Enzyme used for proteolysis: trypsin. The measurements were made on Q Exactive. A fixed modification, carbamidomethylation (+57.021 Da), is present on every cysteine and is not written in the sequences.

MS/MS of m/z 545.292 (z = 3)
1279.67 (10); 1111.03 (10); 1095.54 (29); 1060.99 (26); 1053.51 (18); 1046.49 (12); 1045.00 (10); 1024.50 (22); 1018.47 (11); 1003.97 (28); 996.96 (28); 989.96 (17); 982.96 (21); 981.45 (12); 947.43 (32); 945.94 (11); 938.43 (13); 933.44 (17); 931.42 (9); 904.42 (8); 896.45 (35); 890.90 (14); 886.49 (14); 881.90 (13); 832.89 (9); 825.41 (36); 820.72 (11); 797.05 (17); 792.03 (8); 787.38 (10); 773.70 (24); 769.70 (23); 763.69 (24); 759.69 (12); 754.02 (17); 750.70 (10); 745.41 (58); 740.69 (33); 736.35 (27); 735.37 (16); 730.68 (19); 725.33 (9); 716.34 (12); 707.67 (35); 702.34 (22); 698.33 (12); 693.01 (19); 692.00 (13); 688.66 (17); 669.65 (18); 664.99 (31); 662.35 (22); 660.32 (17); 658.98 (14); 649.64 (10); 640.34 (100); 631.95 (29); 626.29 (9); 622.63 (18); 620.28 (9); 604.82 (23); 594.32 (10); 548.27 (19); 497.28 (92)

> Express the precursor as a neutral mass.
1632.854 Da, the result of (m/z minus 1.00728) times 3.

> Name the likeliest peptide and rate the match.
GSPLALAQAYETREK
How sure: 0.99
Competing matches: nothing close

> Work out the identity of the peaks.
  662.35 y5
  825.41 y6
  896.45 y7
  1024.50 y8
  1095.54 y9
  548.27 y9++
  604.82 y10++
  1279.67 y11
  640.34 y11++
  745.41 y13++
  735.37 b14-H2O++